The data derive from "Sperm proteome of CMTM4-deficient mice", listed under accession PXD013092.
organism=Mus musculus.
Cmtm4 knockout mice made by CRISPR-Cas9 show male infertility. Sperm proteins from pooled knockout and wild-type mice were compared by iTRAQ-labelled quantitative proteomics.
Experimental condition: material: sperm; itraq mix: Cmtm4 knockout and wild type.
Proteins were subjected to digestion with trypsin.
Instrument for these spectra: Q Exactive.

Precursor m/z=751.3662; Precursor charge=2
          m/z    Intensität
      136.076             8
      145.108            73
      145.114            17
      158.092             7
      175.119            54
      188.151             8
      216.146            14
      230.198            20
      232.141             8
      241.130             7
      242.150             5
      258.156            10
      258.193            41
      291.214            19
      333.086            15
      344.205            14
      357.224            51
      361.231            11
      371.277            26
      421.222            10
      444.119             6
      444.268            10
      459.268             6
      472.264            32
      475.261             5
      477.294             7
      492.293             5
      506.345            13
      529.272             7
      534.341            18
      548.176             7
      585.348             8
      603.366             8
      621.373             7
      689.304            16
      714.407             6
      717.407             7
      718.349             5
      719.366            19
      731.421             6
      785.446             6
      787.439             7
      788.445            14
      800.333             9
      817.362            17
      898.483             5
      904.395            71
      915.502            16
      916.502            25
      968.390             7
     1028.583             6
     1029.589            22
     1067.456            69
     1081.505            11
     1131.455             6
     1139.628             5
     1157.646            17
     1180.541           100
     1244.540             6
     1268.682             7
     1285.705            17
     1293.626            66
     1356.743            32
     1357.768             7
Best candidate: (itraq4)-ILYSQC(cam)GDVM(ox)R (very high)
Modifications: an iTRAQ 4-plex tag on the N-terminus, carbamidomethylation on C6 and oxidation on M10 | Chemical formula: C60[13C]3H104N17[15N]O20S2 | Theoretical neutral mass: 1500.7187 Da | Matched intensity: 60% | Backbone bonds with an ion: 6 of 10 | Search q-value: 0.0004 | Residues whose order the peaks leave open: Q5-D8, V9-M10
What each peak is:
1180.541  y10-CH4SO
145.108  tag ion
904.395  y8-CH4SO
1067.456  y9-CH4SO
175.119  y1
357.224  y3-CH4SO
258.193  b1
371.277  b2
230.198  a1
719.366  precursor-CH4SO^2
534.341  b3
817.362  y7-CH4SO
689.304  y6-CH4SO
333.086  int(C(cam)GD)
506.345  a3
1081.505  b8
258.156  y2-CH4SO
421.222  y3
603.366  b4-H2O
136.076  Imm-Y
529.272  y5-CH4SO
158.092  y1-NH3
968.390  y8
621.373  b4
731.421  b5-H2O
1244.540  y10
1131.455  y9